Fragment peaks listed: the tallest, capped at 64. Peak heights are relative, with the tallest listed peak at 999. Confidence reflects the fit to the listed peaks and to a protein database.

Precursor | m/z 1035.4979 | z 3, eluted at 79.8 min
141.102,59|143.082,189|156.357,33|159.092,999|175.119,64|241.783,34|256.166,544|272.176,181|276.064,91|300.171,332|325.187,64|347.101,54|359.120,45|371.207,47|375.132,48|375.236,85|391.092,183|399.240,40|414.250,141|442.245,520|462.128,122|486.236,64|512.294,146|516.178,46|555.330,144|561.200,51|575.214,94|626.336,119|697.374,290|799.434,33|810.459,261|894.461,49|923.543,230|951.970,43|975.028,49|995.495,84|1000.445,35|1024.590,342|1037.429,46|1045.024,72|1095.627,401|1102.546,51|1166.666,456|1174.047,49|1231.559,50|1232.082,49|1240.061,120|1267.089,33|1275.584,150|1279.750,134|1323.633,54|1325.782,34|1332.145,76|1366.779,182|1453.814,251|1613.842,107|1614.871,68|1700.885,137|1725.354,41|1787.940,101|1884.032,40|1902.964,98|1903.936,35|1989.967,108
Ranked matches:
1. (carb)-VLWLADC(cam)DVSDSSC(cam)SSLAATLLANHSLR	very high
Elemental formula: C130H210N38O46S2; Calculated mass: 3103.4703 Da; Error: +0.5 ppm; From protein: Ribonuclease inhibitor (RNH1, P13489); Residues: 374-401
Annotation: 159.092 imm(W), 256.166 b2, 442.245 b3, 1166.666 y11, 1095.627 y10, 1024.590 y9, 300.171 int. LW, 697.374 y6, 810.459 y7, 1453.814 y14, 923.543 y8, 143.082 b1, 391.092 int. DC(cam)D, 1366.779 y13, 272.176 int. LW-CO, 1275.584 y24++, 512.294 y4, 555.330 b4, 414.250 a3, 1700.885 y16, 1279.750 y12, 462.128 int. ADC(cam)D, 1240.061 y23++, 626.336 y5, 1989.967 y19, 1613.842 y15, 276.064 int. DC(cam), 375.236 y3, 995.495 y19++, 1045.024 y20++, 486.236 int. WLAD, 175.119 y1, 347.101 int. ADC(cam), 1231.559 y23-NH3++, 1174.047 y22-NH3++, 894.461 y17++, 375.132 int. C(cam)DV, 371.207 int. WLA, 951.970 y18++

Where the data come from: The sample under study is from Homo sapiens. Recorded for this sample: clinical group: histologically normal; time: adult; material: monocytes; extract: basic reversed-phase peptide fractionation; method: basic reversed-phase fractionation, LTQ Orbitrap Elite; fraction: 05. The digestion used trypsin. For these spectra the fragmentation method was HCD.